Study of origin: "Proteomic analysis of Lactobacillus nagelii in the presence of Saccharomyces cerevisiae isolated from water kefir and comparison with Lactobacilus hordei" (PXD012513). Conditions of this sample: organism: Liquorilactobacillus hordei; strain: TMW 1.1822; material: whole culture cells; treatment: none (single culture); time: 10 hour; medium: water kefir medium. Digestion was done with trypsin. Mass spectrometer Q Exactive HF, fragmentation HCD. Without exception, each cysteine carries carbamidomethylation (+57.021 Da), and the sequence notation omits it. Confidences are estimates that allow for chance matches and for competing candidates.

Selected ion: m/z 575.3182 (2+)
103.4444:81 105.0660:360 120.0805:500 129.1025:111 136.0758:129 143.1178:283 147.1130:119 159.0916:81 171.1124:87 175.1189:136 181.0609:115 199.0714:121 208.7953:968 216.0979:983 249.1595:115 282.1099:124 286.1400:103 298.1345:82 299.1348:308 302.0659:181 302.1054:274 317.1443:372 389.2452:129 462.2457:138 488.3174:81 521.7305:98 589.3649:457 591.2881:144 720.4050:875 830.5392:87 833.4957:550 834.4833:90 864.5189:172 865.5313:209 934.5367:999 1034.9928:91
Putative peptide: SQTLMTVLTR
ID confidence: 99%
Alternatives: none found
Precursor error: -0.4 ppm
Matched intensity: 51%
Bonds covered: 7 of 9
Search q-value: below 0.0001
Residues the ladder does not order: S1-Q2, L8-T9
Ions assigned: 175.12: y1+ | 199.07: b2-NH3+ | 216.10: b2+ | 299.13: b3-H2O+ | 317.14: b3+ | 389.25: y3+ | 488.32: y4+ | 589.36: y5+ | 720.41: y6+ | 833.50: y7+ | 934.54: y8+